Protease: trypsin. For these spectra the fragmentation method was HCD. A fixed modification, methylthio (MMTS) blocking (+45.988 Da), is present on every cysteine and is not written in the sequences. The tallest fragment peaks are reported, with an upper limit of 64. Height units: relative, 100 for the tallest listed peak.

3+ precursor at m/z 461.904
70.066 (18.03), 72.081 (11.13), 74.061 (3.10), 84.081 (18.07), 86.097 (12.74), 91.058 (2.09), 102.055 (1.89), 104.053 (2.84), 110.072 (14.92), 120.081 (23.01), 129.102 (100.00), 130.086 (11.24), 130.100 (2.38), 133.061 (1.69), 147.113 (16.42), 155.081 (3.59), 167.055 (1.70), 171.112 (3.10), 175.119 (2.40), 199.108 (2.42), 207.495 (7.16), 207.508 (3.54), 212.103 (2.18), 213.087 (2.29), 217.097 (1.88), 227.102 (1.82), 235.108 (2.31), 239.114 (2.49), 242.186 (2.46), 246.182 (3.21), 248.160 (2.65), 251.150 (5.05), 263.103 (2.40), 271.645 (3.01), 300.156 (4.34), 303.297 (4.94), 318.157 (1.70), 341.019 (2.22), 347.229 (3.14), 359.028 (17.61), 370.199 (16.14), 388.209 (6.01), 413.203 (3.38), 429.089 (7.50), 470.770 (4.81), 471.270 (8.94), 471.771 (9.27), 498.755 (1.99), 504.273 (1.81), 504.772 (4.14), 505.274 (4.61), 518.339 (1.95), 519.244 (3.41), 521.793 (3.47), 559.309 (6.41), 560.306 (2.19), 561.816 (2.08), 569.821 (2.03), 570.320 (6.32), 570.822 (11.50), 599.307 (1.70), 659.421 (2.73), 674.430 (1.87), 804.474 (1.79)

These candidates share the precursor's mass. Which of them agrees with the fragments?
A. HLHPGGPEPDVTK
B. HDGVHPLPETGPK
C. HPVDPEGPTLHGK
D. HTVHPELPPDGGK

A, sequence HLHPGGPEPDVTK.

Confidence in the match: high, 99%
Explained peaks:
70.066,imm(P)
72.081,imm(V)
74.061,y1++
84.081,imm(K-NH3)
86.097,imm(L/I)
102.055,imm(E)
110.072,imm(H)
129.102,y1-H2O
130.086,y1-NH3
147.113,y1
212.103,internal PGG
248.160,y2
251.150,b2
271.645,b5++
300.156,b6++
347.229,y3
370.199,b3-H2O
388.209,b3
413.203,b8++
498.755,y10++
519.244,b10++
559.309,y5
599.307,b6